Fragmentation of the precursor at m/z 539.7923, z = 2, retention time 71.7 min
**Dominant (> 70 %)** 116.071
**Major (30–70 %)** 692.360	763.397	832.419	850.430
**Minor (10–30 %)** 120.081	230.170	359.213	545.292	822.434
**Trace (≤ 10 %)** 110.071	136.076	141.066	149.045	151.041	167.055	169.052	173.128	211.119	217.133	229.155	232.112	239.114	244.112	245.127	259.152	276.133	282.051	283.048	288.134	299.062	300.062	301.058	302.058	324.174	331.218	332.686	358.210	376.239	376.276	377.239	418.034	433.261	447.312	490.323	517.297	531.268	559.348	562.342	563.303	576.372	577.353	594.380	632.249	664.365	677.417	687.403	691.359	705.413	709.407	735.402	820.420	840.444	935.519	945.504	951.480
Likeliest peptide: (tmt)-EWFASLP
Assignment confidence: confident
Modifications: a TMT 6/10/11-plex tag on the N-terminus; Matched intensity: 76%; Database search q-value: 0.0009; From protein: Glutamyl aminopeptidase (Enpep, P16406); Protein positions: 939-945; Species: Mus musculus; Order not fixed by the main ion series: none
Fragment ions: y1 = 116.071 | y2 = 229.155 | b1 = 359.213 | b2 = 545.292 | b3 = 692.360 | b4 = 763.397 | b5 = 850.430 | b5-H2O = 832.419 | b6-H2O = 945.504 | a1 = 331.218 | a2 = 517.297 | a3 = 664.365 | a4 = 735.402 | a5 = 822.434 | immonium F = 120.081 | intact tag = 230.170

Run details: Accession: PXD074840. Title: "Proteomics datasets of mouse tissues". Sample organism: Mus musculus. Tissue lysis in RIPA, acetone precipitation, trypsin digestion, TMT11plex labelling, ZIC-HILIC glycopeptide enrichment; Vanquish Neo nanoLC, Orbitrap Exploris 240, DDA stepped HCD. Sample details: strain: C57BL/6N; sex: male and female mixed in TMT set. The proteins underwent trypsin digestion. Fragmentation: HCD; instrument: Orbitrap Exploris 240.